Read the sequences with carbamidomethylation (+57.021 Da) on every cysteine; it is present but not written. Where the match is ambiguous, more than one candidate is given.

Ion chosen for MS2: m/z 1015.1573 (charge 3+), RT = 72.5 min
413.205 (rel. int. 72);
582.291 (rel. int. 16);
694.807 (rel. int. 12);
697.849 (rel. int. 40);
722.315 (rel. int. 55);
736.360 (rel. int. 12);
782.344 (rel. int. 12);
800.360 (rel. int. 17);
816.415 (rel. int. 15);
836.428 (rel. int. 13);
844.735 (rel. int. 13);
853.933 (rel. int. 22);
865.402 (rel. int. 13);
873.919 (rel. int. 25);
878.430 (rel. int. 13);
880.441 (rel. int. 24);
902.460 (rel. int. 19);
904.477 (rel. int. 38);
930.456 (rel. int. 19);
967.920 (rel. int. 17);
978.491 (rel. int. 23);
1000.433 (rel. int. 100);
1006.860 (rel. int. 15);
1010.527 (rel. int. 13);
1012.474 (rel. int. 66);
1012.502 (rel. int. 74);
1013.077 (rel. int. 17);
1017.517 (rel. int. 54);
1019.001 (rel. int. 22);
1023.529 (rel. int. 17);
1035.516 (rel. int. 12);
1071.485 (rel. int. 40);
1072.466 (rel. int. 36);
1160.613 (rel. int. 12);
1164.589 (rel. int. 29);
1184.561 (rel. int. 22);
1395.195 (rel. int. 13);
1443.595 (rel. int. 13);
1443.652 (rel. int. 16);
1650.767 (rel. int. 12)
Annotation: 1000.433 = y8; 1071.485 = y9; 1184.561 = y10; 697.849 = y12(2+); 413.205 = b4; 904.477 = b9; 1164.589 = b11
Interpretation: DPLSPPPTVM(+15.99)IPADSDPLLAPSSYEDFR (90%)
Error: -1.0 ppm | Bond coverage: 7 of 27 | Protein: Sorting nexin 2A (SNX2A, Q8L5Z7) | Position in protein: 62-89 | Protein's organism: Arabidopsis thaliana

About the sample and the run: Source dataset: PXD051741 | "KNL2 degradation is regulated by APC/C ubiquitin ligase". Species sampled: Arabidopsis thaliana. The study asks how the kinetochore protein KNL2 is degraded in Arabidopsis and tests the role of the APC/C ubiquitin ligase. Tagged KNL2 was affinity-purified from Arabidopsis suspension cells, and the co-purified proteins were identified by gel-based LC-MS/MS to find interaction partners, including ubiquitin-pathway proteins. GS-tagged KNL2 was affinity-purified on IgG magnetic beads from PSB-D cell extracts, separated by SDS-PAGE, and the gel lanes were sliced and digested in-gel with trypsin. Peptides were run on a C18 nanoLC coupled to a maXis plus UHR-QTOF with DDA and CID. Conditions of this sample: extract: IgG bead affinity purification, in-gel tryptic digest. The peptides come from proteins digested with trypsin. Instrument used: maXis.